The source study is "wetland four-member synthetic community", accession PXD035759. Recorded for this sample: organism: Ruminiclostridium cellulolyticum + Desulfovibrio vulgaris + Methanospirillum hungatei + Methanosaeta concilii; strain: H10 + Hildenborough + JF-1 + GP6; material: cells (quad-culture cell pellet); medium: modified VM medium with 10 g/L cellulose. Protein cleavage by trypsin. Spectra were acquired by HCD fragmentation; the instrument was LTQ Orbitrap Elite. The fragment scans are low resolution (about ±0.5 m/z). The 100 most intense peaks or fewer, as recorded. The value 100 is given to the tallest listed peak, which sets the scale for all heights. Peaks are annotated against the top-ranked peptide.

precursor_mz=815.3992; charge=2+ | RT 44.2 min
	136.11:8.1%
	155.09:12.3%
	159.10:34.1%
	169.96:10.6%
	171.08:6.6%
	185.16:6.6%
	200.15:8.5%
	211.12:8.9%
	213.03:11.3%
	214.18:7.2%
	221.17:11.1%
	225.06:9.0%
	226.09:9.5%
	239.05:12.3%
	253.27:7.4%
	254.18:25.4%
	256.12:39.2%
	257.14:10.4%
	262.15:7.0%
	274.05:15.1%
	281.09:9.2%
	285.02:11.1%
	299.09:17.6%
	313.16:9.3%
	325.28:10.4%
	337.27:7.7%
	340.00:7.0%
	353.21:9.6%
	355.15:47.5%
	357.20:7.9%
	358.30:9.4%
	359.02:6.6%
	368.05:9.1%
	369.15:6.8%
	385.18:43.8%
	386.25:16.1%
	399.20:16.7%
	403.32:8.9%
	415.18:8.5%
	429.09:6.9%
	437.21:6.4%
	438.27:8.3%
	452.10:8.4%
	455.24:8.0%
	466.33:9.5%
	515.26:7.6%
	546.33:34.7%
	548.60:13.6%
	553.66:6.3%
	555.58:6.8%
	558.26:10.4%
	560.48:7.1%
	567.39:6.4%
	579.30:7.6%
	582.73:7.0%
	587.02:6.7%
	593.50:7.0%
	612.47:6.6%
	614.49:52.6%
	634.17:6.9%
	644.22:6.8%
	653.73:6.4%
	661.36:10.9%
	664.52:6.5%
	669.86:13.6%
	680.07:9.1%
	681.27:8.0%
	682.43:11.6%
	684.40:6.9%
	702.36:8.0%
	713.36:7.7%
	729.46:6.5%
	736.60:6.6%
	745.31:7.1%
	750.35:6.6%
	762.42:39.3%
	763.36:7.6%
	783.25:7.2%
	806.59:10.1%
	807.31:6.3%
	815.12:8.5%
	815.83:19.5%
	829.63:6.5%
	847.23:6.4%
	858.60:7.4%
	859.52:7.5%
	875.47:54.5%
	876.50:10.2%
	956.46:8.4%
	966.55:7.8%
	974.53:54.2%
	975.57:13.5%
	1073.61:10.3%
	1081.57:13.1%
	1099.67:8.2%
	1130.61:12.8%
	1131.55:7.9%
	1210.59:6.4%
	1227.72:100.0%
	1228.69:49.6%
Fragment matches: y2 = 262.15; y3 = 399.20; y4 = 546.33; y5 = 661.36; y6 = 762.42; y7 = 875.47; y7++ = 438.27; y8 = 974.53; y9 = 1073.61; y10 = 1130.61; y11 = 1227.72; y11++ = 614.49; b2 = 274.05; b3 = 403.32; y5-NH3 = 644.22; y6-NH3 = 745.31; y11-NH3 = 1210.59; b2-H2O = 256.12; b3-H2O = 385.18; precursor-H2O++ = 806.59; b3-H2O 13C = 386.25; y6 13C = 763.36; y7 13C = 876.50; y8 13C = 975.57; y10 13C = 1131.55; y11 13C = 1228.69
Leading candidate: WSEPGVVITDFHDK
Confidence: very high, 99%
Runners-up: none
PTMs: none | Formula: C75H108N18O23 | Calculated mass: 1628.7835 Da | Explained intensity: 47% | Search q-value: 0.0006 | Protein match: cellulase (Ccel_0429, B8I5Z5) | Protein positions: 112-125 | Organism: Ruminiclostridium cellulolyticum | Stretches of unproven order: W1-S2, D13-K14